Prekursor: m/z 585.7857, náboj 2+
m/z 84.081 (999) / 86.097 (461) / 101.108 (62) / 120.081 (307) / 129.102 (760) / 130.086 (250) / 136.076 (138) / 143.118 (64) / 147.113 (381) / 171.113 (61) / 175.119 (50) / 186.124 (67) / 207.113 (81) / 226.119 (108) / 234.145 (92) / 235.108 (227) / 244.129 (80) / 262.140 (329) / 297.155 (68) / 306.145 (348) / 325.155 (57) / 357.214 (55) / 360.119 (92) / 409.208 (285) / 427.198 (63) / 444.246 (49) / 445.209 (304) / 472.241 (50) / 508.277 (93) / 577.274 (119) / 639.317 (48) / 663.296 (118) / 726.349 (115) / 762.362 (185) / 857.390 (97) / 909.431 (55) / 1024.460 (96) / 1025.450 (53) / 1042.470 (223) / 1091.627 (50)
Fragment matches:
  84.08 Imm-K-NH3
  129.10 y1-H2O+
  147.11 y1+
  262.14 y2+
  120.08 Imm-F
  409.21 y3+
  130.09 y1-NH3+
  1042.47 y9+
  762.36 b7+
  577.27 p-NH3++
  663.30 b6+
  726.35 y6+
  857.39 y7+
  1024.46 b9+
  508.28 y4+
  244.13 y2-H2O+
  297.16 b3-NH3+
  186.12 b2+
  101.11 a1+
  909.43 b8+
  1025.45 y9-NH3+
  639.32 y5+
Shortlist:
#1 KGQMSMVFDK - secure
Mods: none; Chemical formula: C50H83N13O15S2; Precursor mass error: -0.4 ppm; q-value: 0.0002; From protein: DUF4923 domain-containing protein (PBR_0721, D8DW53); Protein positions: 113-122; Organism: Segatella baroniae; Observed mass: 1169.557 Da

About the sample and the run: Sampled organism(s): Segatella baroniae B14. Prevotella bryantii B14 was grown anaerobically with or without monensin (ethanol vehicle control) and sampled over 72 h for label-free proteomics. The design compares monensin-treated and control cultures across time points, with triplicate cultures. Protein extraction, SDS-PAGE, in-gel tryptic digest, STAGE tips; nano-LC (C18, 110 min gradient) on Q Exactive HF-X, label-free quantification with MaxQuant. The sample: strain: B14; material: cells; medium: M2-B. Proteins were subjected to digestion with trypsin. Which fragmentation method? HCD.